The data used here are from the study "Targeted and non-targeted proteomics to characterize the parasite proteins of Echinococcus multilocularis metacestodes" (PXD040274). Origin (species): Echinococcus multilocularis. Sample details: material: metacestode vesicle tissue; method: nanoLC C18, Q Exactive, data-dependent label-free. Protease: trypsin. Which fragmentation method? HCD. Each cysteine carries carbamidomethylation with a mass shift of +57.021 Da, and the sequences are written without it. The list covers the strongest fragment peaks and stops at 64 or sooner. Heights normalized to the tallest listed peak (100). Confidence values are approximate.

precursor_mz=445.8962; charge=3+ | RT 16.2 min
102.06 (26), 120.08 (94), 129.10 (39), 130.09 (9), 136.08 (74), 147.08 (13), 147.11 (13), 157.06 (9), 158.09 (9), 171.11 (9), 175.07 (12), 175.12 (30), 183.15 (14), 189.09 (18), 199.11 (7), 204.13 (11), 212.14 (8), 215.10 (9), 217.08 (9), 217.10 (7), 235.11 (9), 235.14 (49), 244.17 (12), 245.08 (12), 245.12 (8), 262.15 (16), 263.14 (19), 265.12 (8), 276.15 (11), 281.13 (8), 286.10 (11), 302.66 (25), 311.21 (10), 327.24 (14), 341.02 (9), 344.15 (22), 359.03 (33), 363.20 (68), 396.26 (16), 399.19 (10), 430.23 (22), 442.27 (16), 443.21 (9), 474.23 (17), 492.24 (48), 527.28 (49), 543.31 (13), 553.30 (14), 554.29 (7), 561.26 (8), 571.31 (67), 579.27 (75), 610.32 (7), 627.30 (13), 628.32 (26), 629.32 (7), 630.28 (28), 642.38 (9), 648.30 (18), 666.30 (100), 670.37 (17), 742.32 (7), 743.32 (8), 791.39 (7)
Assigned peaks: y1 +R 175.12 | y2 +S 262.15 | y3 +T 363.20 | y4 +E 492.24 | y5 +S 579.27 | y6 +S 666.30 | b3 +KVV 327.24 | b4 +D 442.27 | b5 +E 571.31 | b6 +V 670.37 | y1-NH3 158.09 | y2-NH3 245.12 | y4-H2O 474.23 | y5-H2O 561.26 | y5-H2O^2+ 281.13 | y6-H2O 648.30 | b5-H2O 553.30 | a5 543.31 | internal VDE 344.15 | imm E 102.06
Match: KVVDEVSSETSR (0.99)
Mods: none; Monoisotopic mass: 1334.6678 Da; Error: -0.7 ppm; Intensity explained: 43%; Cleavages seen: 9 of 11; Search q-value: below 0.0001; Residues whose order the peaks leave open: K1-V3